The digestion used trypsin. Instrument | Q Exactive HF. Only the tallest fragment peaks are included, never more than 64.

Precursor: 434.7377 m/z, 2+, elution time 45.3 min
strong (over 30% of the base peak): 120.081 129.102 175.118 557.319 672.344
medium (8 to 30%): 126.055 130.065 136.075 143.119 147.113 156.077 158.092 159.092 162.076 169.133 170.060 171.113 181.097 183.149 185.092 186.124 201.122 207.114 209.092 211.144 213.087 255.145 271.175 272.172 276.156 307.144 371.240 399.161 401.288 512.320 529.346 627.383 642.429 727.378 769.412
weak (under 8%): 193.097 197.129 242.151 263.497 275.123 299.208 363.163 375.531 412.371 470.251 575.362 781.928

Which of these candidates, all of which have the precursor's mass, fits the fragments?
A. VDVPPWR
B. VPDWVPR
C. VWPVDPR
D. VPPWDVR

Candidate B. Looking at matched b and y ions, we get 2 for A, 7 for B, 3 for C and 4 for D.

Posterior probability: 0.99
Labelled peaks:
y1-NH3	158.092
immonium W	159.092
a2	169.133
y1	175.118
b2	197.129
y2-NH3	255.145
y2	272.172
y3	371.240
y4	557.319
y5	672.344
y6	769.412